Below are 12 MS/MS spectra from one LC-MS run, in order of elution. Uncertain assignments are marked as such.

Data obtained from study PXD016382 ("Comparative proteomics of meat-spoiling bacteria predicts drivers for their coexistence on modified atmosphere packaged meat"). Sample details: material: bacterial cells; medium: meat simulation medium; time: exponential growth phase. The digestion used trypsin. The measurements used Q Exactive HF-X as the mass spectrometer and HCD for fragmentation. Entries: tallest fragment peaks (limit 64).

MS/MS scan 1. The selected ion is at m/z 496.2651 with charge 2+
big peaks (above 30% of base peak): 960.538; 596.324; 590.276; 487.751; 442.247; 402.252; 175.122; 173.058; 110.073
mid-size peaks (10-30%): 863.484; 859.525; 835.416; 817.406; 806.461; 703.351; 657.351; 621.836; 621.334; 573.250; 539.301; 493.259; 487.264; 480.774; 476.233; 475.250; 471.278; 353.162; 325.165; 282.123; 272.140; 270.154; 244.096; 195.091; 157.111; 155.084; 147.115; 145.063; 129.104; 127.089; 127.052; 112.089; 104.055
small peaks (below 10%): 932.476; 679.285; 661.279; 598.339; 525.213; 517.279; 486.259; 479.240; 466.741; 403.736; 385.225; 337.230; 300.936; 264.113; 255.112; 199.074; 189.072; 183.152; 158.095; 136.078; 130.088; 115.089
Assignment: RGFNN(+0.98)INR (near certain)
Chemical formula: C41H66N16O13
Intensity explained: 36%
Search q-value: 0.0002
Protein: Large ribosomal subunit protein uL15 (rplO, A0A1D2LJQ8)
Species: Brochothrix thermosphacta
What each peak is:
mz,ion
175.122,y1
402.252,y3
517.279,y4
835.416,y7
475.250,b4
590.276,b5
817.406,b7
157.111,y1-H2O
158.095,y1-NH3
272.140,y2-NH3
385.225,y3-NH3
573.250,b5-NH3
487.264,prec-H2O(2+)
487.751,prec-NH3(2+)
112.089,R-NH3 immonium

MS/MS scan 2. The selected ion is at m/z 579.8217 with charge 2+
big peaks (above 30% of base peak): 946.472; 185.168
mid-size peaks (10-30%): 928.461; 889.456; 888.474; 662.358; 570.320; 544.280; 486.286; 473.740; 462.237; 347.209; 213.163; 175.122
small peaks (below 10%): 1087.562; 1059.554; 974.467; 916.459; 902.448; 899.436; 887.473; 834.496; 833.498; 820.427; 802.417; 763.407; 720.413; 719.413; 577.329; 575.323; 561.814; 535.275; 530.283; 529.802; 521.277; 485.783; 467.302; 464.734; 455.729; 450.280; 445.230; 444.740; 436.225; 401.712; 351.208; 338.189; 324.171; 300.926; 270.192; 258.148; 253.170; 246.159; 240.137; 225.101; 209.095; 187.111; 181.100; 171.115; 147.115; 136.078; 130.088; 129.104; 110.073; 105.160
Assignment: VIGS(-18.01)GTSLDTAR (very likely)
Chemical formula: C48H83N15O18
Intensity explained: 65%
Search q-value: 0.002
What each peak is:
mz,ion
175.122,y1
246.159,y2
347.209,y3
462.237,y4
575.323,y5
662.358,y6
763.407,y7
820.427,y8
889.456,y9
445.230,y9(2+)
946.472,y10
473.740,y10(2+)
1059.554,y11
530.283,y11(2+)
213.163,b2
802.417,y8-H2O
401.712,y8-H2O(2+)
436.225,y9-H2O(2+)
928.461,y10-H2O
464.734,y10-H2O(2+)
521.277,y11-H2O(2+)
185.168,a2
171.115,internal-IG
240.137,internal-IGS(-18.01)

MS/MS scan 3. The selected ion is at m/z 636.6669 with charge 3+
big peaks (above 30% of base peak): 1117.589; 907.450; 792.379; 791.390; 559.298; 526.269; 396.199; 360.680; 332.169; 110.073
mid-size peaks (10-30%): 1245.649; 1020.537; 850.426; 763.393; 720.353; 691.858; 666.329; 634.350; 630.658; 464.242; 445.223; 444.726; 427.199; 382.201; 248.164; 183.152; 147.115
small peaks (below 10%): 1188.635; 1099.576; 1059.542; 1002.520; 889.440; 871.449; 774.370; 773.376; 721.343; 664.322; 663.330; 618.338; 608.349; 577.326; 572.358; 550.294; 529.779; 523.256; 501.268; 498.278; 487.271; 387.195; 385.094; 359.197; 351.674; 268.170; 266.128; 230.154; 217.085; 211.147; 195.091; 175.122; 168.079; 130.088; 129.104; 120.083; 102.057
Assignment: QGT(-18.01)SAVHGAPLGSEGISETK (toss-up); QGTS(-18.01)AVHGAPLGSEGISETK (toss-up)
Protein: Transketolase (tkt, A0A1D2K664)
Species: Brochothrix thermosphacta
What each peak is for the first candidate:
mz,ion
147.115,y1
248.164,y2
464.242,y4
577.326,y5
634.350,y6
763.393,y7
382.201,y7(2+)
850.426,y8
907.450,y9
1020.537,y10
1117.589,y11
559.298,y11(2+)
1188.635,y12
1245.649,y13
691.858,y14(2+)
427.199,b5
526.269,b6
663.330,b7
332.169,b7(2+)
720.353,b8
360.680,b8(2+)
791.390,b9
396.199,b9(2+)
444.726,b10(2+)
501.268,b11(2+)
529.779,b12(2+)
666.329,b15(2+)
129.104,y1-H2O
130.088,y1-NH3
230.154,y2-H2O
359.197,y3-H2O
889.440,y9-H2O
445.223,y9-H2O(2+)
1002.520,y10-H2O
1099.576,y11-H2O
550.294,y11-H2O(2+)
168.079,b2-H2O
351.674,b8-H2O(2+)
773.376,b9-H2O
774.370,b9-NH3
387.195,b9-H2O(2+)
498.278,a6
630.658,prec-H2O(3+)
183.152,internal-PL-CO
195.091,internal-HG
211.147,internal-PL
217.085,internal-SE
266.128,internal-HGA
268.170,internal-PLG
102.057,E immonium
110.073,H immonium

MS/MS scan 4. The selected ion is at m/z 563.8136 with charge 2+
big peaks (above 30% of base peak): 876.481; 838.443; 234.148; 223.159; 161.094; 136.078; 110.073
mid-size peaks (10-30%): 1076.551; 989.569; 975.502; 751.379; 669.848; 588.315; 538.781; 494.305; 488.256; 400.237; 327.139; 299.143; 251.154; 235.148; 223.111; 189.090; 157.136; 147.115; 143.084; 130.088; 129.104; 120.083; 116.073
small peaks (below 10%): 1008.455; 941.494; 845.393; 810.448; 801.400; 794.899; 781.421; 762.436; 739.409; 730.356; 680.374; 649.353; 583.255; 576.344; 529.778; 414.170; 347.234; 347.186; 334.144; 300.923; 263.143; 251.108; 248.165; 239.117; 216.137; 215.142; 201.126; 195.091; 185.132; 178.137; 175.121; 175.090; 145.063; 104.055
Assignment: LAMAYTLNTK as its M+1 isotope (very likely)
Chemical formula: C50H84N12O15S
Intensity explained: 21%
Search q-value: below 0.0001
Protein: GP-PDE domain-containing protein (CNY62_10910, A0A291C0D9)
Species: Brochothrix thermosphacta
What each peak is:
mz,ion
147.115,y1
248.165,y2
576.344,y5
739.409,y6
810.448,y7
941.494,y8
185.132,b2
129.104,y1-H2O
130.088,y1-NH3
157.136,a2
104.055,M immonium
136.078,Y immonium

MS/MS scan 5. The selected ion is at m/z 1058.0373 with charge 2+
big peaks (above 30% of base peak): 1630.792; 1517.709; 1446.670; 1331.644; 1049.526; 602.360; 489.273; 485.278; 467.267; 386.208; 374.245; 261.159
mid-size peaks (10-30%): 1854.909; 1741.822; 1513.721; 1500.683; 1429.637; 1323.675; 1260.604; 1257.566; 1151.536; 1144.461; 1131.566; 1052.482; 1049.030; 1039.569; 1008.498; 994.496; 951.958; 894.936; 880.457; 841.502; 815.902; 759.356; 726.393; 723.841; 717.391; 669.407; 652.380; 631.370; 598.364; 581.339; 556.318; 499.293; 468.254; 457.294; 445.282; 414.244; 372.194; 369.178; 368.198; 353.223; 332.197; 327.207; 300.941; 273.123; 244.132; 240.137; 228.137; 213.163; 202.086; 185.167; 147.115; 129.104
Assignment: VLNSAIAN(+0.98)AEHNYDLDINK (near certain)
Chemical formula: C91H143N25O33
Intensity explained: 80%
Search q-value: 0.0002
Protein: Large ribosomal subunit protein uL22 (rplV, A0A1D2LCI4)
Species: Brochothrix thermosphacta
What each peak is:
mz,ion
147.115,y1
261.159,y2
374.245,y3
489.273,y4
602.360,y5
717.391,y6
880.457,y7
994.496,y8
1131.566,y9
1260.604,y10
1331.644,y11
1446.670,y12
723.841,y12(2+)
1517.709,y13
759.356,y13(2+)
1630.792,y14
815.902,y14(2+)
894.936,y16(2+)
951.958,y17(2+)
1008.498,y18(2+)
213.163,b2
327.207,b3
414.244,b4
485.278,b5
598.364,b6
669.407,b7
1513.721,b14
1741.822,b16
1854.909,b17
129.104,y1-H2O
244.132,y2-NH3
1429.637,y12-NH3
1500.683,y13-NH3
467.267,b5-H2O
468.254,b5-NH3
581.339,b6-NH3
652.380,b7-NH3
185.167,a2
1049.030,prec-H2O(2+)
1049.526,prec-NH3(2+)
202.086,internal-NS
228.137,internal-LN
273.123,internal-NSA
386.208,internal-LNSA

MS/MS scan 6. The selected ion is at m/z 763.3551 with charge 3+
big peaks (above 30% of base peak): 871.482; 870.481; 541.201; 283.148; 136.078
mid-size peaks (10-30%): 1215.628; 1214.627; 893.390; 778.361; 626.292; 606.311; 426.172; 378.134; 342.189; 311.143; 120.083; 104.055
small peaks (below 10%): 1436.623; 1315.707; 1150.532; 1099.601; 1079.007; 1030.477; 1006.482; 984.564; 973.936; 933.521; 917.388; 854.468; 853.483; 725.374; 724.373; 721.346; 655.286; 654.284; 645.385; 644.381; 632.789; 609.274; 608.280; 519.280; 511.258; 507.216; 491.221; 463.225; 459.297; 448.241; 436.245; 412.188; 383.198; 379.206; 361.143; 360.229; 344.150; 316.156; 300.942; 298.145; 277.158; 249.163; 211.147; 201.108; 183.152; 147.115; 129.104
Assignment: MPLIEMHGNN(+0.98)GSIDGDSAAAMR (likely); MPLIEMHGN(+0.98)NGSIDGDSAAAMR (long shot)
Protein: DNA topoisomerase 4 subunit A (parC, A0A1D2L5Y2)
Species: Brochothrix thermosphacta
What each peak is for the first candidate:
mz,ion
448.241,y4
519.280,y5
606.311,y6
721.346,y7
778.361,y8
893.390,y9
1006.482,y10
1150.532,y12
1436.623,y15
917.388,y18(2+)
973.936,y19(2+)
1030.477,y20(2+)
1079.007,y21(2+)
342.189,b3
632.789,b12-H2O(2+)
201.108,a2
104.055,M immonium

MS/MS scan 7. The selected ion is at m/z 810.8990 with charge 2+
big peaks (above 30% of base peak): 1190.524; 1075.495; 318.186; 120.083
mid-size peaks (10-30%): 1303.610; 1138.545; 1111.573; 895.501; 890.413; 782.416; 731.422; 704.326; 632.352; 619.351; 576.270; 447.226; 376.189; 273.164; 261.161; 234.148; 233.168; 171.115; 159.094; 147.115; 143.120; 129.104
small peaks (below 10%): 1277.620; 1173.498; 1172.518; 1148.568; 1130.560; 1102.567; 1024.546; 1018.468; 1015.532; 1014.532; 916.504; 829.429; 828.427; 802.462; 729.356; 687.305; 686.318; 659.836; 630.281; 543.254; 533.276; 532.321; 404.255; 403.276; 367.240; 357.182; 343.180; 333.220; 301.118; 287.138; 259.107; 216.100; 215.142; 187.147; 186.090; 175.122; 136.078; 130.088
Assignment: GLFIN(+0.98)GQWQEADGGK (near certain)
Chemical formula: C72H105N19O24
Intensity explained: 59%
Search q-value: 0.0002
What each peak is:
mz,ion
147.115,y1
261.161,y3
376.189,y4
447.226,y5
576.270,y6
704.326,y7
890.413,y8
1018.468,y9
1075.495,y10
1190.524,y11
1303.610,y12
171.115,b2
318.186,b3
129.104,y1-H2O
130.088,y1-NH3
686.318,y7-H2O
687.305,y7-NH3
1172.518,y11-H2O
1173.498,y11-NH3
143.120,a2
186.090,internal-GQ
301.118,internal-N(+0.98)GQ
120.083,F immonium
159.094,W immonium

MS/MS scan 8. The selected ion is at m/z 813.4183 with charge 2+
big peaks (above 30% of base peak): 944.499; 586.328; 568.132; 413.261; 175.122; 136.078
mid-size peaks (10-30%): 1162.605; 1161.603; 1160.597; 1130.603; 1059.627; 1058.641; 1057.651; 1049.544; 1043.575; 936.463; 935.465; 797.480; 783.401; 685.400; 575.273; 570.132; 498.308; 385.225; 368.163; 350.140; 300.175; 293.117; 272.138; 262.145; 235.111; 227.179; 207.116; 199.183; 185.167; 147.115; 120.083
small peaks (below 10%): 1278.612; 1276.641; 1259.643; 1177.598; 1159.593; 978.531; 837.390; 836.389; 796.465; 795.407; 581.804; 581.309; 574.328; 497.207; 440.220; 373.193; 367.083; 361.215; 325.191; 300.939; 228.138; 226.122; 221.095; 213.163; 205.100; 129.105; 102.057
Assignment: EGYVQIVFNPDESK as its M+1 isotope (long shot); EGYVQ(+0.98)IVFNPDESK (long shot)
What each peak is for the first candidate:
mz,ion
147.115,y1
575.273,y5
836.389,y7
935.465,y8
350.140,b3
129.105,y1-H2O
102.057,a1
120.083,F immonium
136.078,Y immonium
837.390,y7+i
936.463,y8+i

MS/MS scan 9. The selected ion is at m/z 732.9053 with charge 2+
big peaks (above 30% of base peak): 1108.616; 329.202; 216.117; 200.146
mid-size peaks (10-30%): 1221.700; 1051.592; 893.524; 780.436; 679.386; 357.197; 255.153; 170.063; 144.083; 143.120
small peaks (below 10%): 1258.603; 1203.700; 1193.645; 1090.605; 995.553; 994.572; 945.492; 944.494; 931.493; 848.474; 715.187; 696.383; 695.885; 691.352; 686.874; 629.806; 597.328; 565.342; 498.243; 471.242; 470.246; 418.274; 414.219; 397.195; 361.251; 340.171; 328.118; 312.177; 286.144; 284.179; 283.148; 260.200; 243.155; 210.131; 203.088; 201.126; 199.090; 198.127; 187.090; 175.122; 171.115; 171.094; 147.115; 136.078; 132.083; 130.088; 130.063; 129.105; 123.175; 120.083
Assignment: (+57.02)-WLGGTLTNFGTIK (toss-up)
What each peak is:
mz,ion
147.115,y1
260.200,y2
361.251,y3
418.274,y4
565.342,y5
679.386,y6
780.436,y7
893.524,y8
994.572,y9
1051.592,y10
1108.616,y11
1221.700,y12
357.197,b2
414.219,b3
471.242,b4
129.105,y1-H2O
130.088,y1-NH3
1090.605,y11-H2O
1203.700,y12-H2O
216.117,a1
329.202,a2
143.120,internal-LG-CO
171.115,internal-LG
120.083,F immonium

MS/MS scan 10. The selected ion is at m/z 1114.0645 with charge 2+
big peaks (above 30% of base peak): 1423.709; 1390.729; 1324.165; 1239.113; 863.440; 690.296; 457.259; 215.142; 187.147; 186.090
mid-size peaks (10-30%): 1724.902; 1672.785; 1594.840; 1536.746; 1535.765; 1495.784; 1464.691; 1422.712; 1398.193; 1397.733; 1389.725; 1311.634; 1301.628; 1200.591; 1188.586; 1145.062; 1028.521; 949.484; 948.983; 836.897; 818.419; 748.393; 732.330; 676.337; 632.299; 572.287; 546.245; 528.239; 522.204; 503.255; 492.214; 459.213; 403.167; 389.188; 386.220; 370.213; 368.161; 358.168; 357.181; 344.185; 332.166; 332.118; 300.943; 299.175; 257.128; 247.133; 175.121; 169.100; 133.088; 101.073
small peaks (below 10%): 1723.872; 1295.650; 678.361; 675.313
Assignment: EYQALAAAVEHQLAVEAGQLD as its M+1 isotope (likely)
What each peak is:
mz,ion
247.133,y2
503.255,y5
632.299,y6
492.214,b4
676.337,b6
818.419,b8
1311.634,b12
1495.784,b14
748.393,b14(2+)
1594.840,b15
1723.872,b16
357.181,y3-H2O
358.168,y3-NH3
1390.729,y13-H2O
403.167,b3-H2O
1028.521,b10-H2O
101.073,Q immonium

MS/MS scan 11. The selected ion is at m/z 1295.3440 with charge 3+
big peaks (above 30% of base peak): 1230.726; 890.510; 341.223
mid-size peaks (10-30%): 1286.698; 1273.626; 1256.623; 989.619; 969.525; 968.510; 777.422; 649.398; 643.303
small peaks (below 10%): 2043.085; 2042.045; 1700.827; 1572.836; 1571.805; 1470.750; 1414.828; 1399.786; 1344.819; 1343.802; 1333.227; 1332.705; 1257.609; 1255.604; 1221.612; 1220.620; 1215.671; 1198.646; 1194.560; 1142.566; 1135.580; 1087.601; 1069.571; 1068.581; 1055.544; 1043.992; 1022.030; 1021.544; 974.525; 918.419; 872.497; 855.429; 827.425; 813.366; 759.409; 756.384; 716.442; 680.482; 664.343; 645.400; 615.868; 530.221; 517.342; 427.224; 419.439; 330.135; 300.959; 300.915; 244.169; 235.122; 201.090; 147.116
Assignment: HPYTWGLISSMPSLESSTESLYAIPGSPPDLLIPPK as its M+3 isotope (very likely)
Chemical formula: C179H274N40O54S
Intensity explained: 46%
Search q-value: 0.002
Protein: ABC transporter ATP-binding protein (oppD, A0A1D2K3E4)
Species: Brochothrix thermosphacta
What each peak is:
mz,ion
147.116,y1
244.169,y2
341.223,y3
680.482,y6
989.619,y9
1230.726,y12
615.868,y12(2+)
1343.802,y13
235.122,b2
855.429,b7
968.510,b8
1055.544,b9
1142.566,b10
1273.626,b11
1255.604,b11-H2O
427.224,internal-PSLE
649.398,internal-PPDLLI

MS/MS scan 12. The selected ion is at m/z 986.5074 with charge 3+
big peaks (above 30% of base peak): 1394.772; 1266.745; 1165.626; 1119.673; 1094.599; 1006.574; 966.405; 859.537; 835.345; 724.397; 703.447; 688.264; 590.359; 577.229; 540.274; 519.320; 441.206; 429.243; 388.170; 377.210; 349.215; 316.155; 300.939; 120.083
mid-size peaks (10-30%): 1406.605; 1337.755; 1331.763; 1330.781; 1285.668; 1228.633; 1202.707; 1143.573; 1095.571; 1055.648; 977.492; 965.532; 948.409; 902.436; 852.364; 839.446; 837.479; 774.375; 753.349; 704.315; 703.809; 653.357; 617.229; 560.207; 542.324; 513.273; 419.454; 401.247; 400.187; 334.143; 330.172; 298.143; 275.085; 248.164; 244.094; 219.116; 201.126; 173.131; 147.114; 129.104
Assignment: VTDLLN(+0.98)NMFETPTSNIAEQIAIYTEK as its M+1 isotope (toss-up); VTDLLNN(+0.98)MFETPTSNIAEQIAIYTEK as its M+1 isotope (long shot); VTDLLNNMFETPTSNIAEQIAIYTEK as its M+2 isotope (long shot)
Protein: Pyruvate dehydrogenase E1 component subunit alpha (pdhA, A0A1D2LH44)
Species: Brochothrix thermosphacta
What each peak is for the first candidate:
mz,ion
147.114,y1
377.210,y3
540.274,y4
653.357,y5
724.397,y6
837.479,y7
965.532,y8
1094.599,y9
1165.626,y10
839.446,y15(2+)
201.126,b2
316.155,b3
429.243,b4
542.324,b5
902.436,b8
129.104,y1-H2O
298.143,b3-H2O
173.131,a2
401.247,a4
330.172,internal-TDL
400.187,internal-PTSN
513.273,internal-PTSNI
120.083,F immonium